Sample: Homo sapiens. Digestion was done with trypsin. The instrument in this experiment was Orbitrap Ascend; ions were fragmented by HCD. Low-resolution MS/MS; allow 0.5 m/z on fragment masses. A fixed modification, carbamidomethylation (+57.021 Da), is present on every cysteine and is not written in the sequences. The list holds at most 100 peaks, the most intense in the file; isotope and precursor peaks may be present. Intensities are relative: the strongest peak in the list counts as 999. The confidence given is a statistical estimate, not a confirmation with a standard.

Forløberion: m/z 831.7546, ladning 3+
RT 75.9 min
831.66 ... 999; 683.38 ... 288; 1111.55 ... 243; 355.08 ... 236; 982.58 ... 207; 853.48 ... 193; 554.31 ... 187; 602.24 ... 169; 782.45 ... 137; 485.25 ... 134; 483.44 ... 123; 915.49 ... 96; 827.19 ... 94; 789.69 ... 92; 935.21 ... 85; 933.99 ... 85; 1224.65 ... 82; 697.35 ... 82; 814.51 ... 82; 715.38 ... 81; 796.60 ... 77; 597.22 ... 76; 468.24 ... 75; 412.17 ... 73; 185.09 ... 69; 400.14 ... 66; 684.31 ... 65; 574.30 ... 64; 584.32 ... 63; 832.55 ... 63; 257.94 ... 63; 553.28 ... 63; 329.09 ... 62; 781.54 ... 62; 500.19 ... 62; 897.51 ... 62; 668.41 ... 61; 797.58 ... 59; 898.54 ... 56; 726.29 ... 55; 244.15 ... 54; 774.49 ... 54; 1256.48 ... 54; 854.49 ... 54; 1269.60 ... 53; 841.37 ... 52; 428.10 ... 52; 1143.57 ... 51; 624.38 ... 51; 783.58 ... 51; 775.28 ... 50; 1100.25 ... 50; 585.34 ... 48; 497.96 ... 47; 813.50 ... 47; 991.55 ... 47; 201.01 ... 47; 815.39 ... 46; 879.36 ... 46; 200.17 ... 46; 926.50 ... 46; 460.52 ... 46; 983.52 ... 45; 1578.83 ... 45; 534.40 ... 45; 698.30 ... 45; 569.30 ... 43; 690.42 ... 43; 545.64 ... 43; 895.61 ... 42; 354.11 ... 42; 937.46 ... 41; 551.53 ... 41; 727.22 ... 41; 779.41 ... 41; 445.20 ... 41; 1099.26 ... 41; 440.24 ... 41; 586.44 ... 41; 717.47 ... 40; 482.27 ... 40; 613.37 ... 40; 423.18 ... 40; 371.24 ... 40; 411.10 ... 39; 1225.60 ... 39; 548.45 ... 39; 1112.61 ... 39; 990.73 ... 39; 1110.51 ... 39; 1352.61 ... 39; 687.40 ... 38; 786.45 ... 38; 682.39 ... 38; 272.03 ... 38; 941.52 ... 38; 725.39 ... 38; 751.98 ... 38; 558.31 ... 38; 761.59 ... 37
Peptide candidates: {"ECGVGVIVTPEQIEEAVEAAINR[Label:13C(6)15N(4)]": 0.99}
Mods: a heavy SILAC label on R23
Chemical formula: C99[13C]6H175N25[15N]4O38S
Theoretical neutral mass: 2492.2456 Da
Precursor mass error: -1.5 ppm
Intensity explained: 40%
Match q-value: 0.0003
From protein: Glutamine--tRNA ligase (QARS1, P47897)
Position in protein: 110-132
Protein's organism: Homo sapiens
Measured neutral mass: 2492.242 Da
Stretches of unproven order: E1-V6, P10-Q12, I21-N22
Marked peaks:
y1	185.09
b2-H2O	272.03
b3-H2O	329.09
y3	412.17
y4	483.44
b5-H2O	485.25
y5	554.31
a6	574.30
b6	602.24
y6	683.38
y6 M+1	684.31
a7	687.40
b7-H2O	697.35
b7-H2O M+1	698.30
b7	715.38
y7	782.45
y7 M+1	783.58
a8	786.45
y14^2	789.69
b8	814.51
b8 M+1	815.39
y8	853.48
y8 M+1	854.49
b9	915.49
y9	982.58
y9 M+1	983.52
y10	1111.55
y10 M+1	1112.61
y11	1224.65
y11 M+1	1225.60
b12	1269.60
y14	1578.83